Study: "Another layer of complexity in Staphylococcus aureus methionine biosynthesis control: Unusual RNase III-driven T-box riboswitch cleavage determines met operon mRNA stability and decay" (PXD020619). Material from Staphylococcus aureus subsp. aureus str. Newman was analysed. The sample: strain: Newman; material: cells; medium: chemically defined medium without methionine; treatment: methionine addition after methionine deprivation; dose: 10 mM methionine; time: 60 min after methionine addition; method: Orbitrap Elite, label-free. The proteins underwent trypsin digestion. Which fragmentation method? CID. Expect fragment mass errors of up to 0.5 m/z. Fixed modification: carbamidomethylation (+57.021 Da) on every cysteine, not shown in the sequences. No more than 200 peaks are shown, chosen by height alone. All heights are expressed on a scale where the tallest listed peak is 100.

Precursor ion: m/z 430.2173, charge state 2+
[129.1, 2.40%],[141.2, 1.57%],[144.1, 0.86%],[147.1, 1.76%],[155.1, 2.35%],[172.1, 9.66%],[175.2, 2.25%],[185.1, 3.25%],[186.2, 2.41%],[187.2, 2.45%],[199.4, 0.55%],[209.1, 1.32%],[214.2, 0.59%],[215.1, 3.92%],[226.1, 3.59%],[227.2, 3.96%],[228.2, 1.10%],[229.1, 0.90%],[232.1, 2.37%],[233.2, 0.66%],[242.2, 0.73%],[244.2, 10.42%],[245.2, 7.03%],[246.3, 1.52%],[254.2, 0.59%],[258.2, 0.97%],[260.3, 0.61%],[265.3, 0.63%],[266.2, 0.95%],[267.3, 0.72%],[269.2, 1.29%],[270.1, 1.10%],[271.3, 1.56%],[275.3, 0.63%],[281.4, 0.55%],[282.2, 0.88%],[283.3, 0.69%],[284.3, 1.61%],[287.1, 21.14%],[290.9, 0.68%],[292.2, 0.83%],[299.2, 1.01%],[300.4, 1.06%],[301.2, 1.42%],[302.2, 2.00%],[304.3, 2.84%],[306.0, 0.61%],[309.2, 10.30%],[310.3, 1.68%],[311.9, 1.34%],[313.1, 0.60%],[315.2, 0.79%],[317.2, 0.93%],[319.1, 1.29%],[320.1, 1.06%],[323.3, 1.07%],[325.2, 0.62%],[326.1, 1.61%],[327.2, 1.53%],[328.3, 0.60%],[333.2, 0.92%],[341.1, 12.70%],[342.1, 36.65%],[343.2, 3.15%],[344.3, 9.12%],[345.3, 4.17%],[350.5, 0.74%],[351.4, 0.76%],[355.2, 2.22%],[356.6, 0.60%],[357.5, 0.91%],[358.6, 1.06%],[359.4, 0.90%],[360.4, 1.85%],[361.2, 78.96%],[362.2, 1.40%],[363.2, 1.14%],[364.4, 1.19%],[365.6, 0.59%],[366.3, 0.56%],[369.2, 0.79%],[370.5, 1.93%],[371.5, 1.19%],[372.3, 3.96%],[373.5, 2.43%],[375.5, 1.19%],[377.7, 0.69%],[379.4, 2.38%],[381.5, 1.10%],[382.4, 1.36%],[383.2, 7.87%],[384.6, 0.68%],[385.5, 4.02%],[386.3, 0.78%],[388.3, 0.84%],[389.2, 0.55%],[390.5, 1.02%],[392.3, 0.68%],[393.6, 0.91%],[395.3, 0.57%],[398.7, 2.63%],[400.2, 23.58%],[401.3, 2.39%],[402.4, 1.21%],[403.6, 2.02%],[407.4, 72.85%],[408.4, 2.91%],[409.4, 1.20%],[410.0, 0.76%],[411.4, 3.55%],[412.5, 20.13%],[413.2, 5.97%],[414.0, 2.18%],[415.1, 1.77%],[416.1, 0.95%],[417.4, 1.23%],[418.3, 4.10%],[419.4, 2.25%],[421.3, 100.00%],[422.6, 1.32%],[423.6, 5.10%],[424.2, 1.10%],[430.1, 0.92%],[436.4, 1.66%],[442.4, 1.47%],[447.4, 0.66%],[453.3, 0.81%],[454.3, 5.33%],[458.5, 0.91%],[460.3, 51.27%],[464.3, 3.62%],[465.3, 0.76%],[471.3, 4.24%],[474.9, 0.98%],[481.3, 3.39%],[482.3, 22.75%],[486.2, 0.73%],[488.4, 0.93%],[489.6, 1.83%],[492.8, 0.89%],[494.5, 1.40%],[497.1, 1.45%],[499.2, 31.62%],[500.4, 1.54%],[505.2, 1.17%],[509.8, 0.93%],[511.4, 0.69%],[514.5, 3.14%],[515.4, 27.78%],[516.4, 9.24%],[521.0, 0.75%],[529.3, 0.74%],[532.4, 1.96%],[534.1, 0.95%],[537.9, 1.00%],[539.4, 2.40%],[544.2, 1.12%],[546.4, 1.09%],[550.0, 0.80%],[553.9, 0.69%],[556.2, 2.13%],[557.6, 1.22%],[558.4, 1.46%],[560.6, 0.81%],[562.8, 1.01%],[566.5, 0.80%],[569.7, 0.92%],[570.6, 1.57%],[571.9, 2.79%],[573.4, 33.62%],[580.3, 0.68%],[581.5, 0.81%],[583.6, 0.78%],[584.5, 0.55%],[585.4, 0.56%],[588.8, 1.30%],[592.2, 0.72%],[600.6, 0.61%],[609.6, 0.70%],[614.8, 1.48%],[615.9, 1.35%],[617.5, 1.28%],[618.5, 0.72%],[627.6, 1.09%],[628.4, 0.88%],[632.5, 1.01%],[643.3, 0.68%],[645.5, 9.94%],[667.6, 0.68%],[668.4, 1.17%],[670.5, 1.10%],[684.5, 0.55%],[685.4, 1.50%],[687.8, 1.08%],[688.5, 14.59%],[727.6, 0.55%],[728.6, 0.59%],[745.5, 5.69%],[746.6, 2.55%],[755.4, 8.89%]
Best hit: NGDLVGER
Estimated probability: 99%
Lower-ranked matches: none found
PTMs: none
Bond coverage: 7 of 7
Order taken from the database: none
Identified fragments: 155.1 is b_2-NH3 | 172.1 is b_2 | 175.2 is y_1 | 287.1 is b_3 | 304.3 is y_2 | 344.3 is y_3-NH3 | 361.2 is y_3 | 362.2 is y_3 13C | 383.2 is b_4-NH3 | 400.2 is b_4 | 401.3 is b_4 13C | 421.3 is p-H2O++ | 460.3 is y_4 | 471.3 is a_5 | 481.3 is b_5-H2O | 482.3 is b_5-NH3 | 499.2 is b_5 | 500.4 is b_5 13C | 573.4 is y_5 | 688.5 is y_6 | 745.5 is y_7 | 746.6 is y_7 13C